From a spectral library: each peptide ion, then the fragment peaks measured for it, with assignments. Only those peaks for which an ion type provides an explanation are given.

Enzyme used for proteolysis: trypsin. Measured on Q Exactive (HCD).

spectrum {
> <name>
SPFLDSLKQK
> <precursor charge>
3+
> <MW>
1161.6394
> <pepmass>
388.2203
> 120.0807 100 <imm. F>
> 129.1021 60 <y1-H2O>
> 130.0860 10 <y1-NH3>
> 147.1127 14 <y1>
> 157.0969 39 <a2>
> 173.1284 11 <int(SL-CO)>
> 185.0914 14 <b2>
> 201.1222 4 <int(SL)>
> 217.1329 29 <int(PF-CO)>
> 229.1178 4 <int(LD)>
> 233.1642 48 <int(FL-CO)>
> 242.1861 7 <int(LK)>
> 245.1281 18 <int(PF)>
> 257.1610 9 <y2-H2O>
> 258.1424 14 <y2-NH3>
> 261.1593 7 <int(FL)>
> 275.1696 14 <y2>
> 298.1393 5 <int(LDS-H2O)>
> 302.1954 12 <y5++>
> 316.1492 5 <int(LDS)>
> 332.1606 3 <b3>
> 358.2124 5 <int(PFL)>
> 359.2099 19 <y9+++>
> 385.2530 4 <y3-H2O>
> 386.2402 4 <y3-NH3>
> 403.2662 18 <y3>
> 416.2498 14 <y7++>
> 444.2458 3 <int(DSLK)>
> 457.2740 3 <int(SLKQ)>
> 473.2383 7 <int(PFLD)>
> 489.7871 12 <y8++>
> 516.3502 5 <y4>
> 560.2705 4 <b5>
> 603.3828 17 <y5>
> 700.4005 4 <y6-H2O>
> 701.3868 3 <y6-NH3>
> 718.4069 45 <y6>
> 831.4874 12 <y7>
}
Reliability: 99%

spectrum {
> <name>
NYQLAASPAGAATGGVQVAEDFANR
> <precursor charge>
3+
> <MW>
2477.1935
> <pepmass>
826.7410
> 120.0807 8 <imm. F>
> 136.0748 16 <imm. Y>
> 159.0768 6 <int(AS)>
> 169.0968 8 <int(PA)>
> 175.1180 19 <y1>
> 200.1393 8 <int(VQ-CO)>
> 216.0972 8 <int(TGG)>
> 226.1183 9 <int(PAG)>
> 228.1332 7 <int(VQ)>
> 242.1490 8 <int(QL)>
> 250.1180 31 <a2>
> 278.1136 21 <b2>
> 289.1612 16 <y2>
> 292.1278 10 <int(YQ)>
> 297.1553 12 <int(PAGA)>
> 313.1491 8 <int(SPAG)>
> 315.1660 8 <int(TGGV)>
> 360.1982 15 <y3>
> 368.1912 14 <int(PAGAA)>
> 389.1441 8 <b3-NH3>
> 406.1706 61 <b3>
> 507.2675 51 <y4>
> 516.2465 11 <y9-H2O++>
> 519.2542 22 <b4>
> 573.2637 10 <b5-NH3>
> 590.2878 15 <b5>
> 622.2911 29 <y5>
> 644.3040 14 <b6-NH3>
> 661.3276 16 <b6>
> 731.3360 14 <b7-NH3>
> 748.3583 12 <b7>
> 751.3352 39 <y6>
> 822.3723 100 <y7>
> 856.9199 9 <y18-H2O++>
> 865.9198 12 <y18++>
> 921.4396 50 <y8>
> 973.4789 7 <b10>
> 1031.4783 10 <y9-H2O>
> 1032.4718 17 <y9-NH3>
> 1049.4988 51 <y9>
> 1148.5518 8 <y10>
> 1205.5944 18 <y11>
> 1262.6115 36 <y12>
> 1363.6611 24 <y13>
> 1434.6713 11 <y14>
> 1505.7550 6 <y15>
}
Reliability: 99%